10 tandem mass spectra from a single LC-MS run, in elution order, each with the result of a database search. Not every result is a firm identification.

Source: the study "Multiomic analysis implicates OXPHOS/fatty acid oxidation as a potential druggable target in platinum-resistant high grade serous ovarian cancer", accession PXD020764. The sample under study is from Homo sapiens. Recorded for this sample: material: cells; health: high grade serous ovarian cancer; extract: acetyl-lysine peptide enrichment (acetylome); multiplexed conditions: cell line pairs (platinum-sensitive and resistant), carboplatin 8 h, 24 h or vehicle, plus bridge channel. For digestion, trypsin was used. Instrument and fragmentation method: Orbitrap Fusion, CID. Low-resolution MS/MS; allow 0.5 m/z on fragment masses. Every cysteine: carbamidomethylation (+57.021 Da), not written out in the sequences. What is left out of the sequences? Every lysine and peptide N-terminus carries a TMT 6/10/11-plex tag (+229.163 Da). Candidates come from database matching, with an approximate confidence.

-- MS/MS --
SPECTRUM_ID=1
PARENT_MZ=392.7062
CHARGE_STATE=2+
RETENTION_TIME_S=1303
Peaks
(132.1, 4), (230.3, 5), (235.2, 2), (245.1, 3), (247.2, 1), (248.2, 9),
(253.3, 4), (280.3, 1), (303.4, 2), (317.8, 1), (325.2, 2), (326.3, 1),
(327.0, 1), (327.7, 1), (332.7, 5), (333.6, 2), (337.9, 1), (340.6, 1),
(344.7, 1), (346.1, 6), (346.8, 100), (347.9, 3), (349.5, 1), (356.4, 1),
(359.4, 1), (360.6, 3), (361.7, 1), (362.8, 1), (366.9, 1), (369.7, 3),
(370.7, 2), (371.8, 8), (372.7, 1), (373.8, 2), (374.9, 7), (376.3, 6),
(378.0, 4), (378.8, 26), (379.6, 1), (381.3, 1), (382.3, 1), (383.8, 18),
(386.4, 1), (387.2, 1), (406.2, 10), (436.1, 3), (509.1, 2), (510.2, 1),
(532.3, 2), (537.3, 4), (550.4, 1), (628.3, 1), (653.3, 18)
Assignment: no peptide assigned
Precursor neutral mass: 783.398 Da

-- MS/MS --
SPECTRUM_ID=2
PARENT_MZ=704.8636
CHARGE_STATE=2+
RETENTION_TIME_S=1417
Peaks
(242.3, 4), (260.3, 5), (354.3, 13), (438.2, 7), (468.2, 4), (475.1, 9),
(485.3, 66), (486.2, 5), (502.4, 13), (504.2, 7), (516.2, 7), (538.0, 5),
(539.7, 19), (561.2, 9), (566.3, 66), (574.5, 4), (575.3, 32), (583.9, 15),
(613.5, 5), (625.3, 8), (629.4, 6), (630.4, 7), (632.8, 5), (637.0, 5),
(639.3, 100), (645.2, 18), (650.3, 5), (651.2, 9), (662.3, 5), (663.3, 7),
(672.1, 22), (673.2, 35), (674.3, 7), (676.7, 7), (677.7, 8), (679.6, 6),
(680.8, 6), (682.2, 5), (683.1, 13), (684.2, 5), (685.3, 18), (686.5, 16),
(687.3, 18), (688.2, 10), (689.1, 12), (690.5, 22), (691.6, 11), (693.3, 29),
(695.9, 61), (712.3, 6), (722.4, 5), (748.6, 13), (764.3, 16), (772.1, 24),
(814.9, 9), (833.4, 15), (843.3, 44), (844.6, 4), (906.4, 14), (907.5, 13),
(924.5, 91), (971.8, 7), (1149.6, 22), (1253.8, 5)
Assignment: unidentified
Precursor neutral mass: 1407.713 Da

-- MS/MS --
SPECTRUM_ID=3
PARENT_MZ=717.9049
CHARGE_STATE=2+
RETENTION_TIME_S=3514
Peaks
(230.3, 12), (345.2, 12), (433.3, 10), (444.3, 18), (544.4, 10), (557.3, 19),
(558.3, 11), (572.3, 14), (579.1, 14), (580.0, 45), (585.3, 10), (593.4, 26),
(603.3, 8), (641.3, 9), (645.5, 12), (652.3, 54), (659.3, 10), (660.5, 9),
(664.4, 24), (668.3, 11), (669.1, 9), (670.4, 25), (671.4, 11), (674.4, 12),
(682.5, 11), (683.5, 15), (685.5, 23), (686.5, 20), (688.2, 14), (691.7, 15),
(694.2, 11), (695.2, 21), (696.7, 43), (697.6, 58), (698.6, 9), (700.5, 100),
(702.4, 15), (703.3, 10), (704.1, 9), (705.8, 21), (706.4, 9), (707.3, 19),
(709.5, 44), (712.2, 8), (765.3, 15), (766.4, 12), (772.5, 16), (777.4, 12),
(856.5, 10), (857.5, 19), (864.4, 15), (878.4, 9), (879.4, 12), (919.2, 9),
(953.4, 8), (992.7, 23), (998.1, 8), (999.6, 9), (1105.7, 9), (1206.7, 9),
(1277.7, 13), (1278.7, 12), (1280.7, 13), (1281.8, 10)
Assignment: no reliable match
Precursor neutral mass: 1433.795 Da

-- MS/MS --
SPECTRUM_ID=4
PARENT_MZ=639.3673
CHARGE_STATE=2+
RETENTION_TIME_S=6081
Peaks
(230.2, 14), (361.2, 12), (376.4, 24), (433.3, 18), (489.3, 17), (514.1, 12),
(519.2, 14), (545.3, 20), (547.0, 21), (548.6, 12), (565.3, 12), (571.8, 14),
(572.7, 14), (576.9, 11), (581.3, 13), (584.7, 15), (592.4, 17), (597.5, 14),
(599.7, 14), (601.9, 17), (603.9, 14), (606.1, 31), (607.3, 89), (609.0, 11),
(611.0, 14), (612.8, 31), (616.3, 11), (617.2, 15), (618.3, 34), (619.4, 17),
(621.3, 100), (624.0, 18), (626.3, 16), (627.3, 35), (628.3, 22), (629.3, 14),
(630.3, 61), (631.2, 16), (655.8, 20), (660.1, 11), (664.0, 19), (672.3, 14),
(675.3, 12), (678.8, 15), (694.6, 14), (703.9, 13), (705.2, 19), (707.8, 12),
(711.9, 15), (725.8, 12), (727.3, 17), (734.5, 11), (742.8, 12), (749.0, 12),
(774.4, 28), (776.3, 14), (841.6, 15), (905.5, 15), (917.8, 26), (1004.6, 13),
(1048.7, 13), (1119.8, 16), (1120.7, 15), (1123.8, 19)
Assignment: MSVLNMVVR
How sure: fair, 65%
Close rivals: anything else - speculative, 35%
Precursor neutral mass: 1276.720 Da
Assigned peaks: y5 at 618.3, b1 at 361.2, b5 at 774.4, b6 at 905.5, b7 at 1004.6, a3 at 519.2, prec-H2O²⁺ at 630.3, y5 iso1 at 619.4

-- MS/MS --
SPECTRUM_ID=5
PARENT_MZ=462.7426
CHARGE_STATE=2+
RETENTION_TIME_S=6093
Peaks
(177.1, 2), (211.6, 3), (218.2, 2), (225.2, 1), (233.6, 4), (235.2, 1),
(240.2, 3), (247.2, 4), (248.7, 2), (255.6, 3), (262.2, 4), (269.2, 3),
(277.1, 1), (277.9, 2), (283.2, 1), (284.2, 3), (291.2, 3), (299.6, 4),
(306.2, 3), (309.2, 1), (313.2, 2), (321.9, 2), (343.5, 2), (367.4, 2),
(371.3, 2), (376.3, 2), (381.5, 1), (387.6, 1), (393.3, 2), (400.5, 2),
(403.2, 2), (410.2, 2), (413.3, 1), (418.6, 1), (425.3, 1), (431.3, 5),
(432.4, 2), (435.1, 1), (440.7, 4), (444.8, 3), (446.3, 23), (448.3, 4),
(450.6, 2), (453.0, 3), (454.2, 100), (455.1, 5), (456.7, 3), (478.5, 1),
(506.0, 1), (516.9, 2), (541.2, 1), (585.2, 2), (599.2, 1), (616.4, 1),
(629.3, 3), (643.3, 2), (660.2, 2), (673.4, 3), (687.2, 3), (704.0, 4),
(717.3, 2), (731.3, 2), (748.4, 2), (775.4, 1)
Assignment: unassigned
Precursor neutral mass: 923.471 Da

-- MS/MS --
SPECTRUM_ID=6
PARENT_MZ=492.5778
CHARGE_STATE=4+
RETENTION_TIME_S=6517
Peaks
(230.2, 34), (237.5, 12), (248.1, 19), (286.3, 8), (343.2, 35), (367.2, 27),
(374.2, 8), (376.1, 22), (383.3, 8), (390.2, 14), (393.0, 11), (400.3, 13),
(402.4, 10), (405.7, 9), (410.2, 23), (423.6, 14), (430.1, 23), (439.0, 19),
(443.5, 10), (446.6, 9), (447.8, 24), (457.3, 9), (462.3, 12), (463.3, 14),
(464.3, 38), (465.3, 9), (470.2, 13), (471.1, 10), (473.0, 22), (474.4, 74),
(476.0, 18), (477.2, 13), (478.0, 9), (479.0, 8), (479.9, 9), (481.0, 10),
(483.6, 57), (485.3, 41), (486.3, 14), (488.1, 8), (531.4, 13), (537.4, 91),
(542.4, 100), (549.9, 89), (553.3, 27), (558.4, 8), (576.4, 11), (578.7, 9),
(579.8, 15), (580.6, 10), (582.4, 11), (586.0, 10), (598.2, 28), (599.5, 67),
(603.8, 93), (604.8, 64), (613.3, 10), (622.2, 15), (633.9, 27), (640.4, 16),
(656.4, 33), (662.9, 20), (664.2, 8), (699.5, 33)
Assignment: IPISLVLRLRNSK
How sure: fair, 65%
Close rivals: anything else - speculative, 35%
Precursor neutral mass: 1966.282 Da
Assigned peaks: y1 at 376.1, y2 at 463.3, y7²⁺ at 558.4, y12³⁺ at 542.4, b1 at 343.2, b3 at 553.3, b4 at 640.4, b7²⁺ at 483.6, b7-H2O²⁺ at 474.4

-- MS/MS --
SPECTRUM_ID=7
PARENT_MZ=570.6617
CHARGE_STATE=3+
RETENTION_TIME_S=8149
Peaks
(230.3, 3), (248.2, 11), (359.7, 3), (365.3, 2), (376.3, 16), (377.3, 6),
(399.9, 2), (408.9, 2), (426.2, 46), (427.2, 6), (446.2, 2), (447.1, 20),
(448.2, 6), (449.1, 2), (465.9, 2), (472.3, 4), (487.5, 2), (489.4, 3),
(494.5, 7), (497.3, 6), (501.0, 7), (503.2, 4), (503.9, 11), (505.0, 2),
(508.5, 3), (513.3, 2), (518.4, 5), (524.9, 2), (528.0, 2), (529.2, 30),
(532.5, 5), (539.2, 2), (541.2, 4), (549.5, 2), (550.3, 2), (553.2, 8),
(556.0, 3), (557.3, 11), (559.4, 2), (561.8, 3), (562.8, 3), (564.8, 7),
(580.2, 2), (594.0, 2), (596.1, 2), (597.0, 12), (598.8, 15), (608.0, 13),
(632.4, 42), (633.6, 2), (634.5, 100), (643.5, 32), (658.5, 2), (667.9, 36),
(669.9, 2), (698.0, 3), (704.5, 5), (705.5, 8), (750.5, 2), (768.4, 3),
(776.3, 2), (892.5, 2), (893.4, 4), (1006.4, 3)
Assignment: unidentified
Precursor neutral mass: 1708.963 Da

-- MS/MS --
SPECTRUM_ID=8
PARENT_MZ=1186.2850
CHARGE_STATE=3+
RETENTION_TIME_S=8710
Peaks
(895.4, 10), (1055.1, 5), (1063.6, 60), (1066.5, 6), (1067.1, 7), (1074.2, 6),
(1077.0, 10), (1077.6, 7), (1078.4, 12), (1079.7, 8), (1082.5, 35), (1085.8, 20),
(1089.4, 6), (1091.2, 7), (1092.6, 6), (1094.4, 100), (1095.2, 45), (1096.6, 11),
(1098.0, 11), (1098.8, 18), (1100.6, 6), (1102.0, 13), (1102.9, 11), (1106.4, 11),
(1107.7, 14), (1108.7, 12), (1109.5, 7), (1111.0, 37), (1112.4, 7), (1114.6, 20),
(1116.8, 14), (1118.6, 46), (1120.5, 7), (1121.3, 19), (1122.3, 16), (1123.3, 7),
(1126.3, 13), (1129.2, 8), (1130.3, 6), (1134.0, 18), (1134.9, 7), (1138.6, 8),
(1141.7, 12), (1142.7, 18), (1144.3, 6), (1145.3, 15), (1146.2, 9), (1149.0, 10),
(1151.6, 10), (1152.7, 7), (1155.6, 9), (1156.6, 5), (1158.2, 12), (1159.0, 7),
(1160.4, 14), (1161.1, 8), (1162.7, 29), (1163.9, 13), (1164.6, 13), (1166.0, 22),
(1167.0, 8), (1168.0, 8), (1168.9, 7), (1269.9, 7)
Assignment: no reliable match
Precursor neutral mass: 3555.833 Da

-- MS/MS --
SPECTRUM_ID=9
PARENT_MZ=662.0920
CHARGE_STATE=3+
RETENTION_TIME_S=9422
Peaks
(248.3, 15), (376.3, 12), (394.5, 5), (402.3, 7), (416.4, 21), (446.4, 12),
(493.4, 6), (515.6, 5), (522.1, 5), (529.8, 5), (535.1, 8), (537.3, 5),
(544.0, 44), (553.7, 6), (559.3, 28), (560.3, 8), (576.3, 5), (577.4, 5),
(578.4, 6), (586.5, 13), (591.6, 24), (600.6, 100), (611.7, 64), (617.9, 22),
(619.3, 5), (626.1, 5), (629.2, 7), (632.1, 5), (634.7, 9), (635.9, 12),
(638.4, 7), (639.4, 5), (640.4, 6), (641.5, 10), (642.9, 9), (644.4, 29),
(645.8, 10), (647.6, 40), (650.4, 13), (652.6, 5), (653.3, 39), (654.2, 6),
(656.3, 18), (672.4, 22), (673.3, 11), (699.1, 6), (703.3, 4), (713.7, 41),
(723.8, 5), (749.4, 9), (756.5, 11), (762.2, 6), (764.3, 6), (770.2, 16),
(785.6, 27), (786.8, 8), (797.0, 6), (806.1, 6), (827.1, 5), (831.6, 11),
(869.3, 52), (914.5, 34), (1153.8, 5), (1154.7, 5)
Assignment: no confident match
Precursor neutral mass: 1983.254 Da

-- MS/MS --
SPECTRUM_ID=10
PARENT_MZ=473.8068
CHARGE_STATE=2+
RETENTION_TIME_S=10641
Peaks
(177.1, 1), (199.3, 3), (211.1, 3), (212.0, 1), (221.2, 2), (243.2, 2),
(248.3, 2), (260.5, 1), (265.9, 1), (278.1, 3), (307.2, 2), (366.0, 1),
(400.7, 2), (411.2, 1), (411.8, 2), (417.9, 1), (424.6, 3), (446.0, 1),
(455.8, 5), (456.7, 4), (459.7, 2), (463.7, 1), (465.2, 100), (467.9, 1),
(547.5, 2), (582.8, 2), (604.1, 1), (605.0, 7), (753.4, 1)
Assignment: none found
Precursor neutral mass: 945.599 Da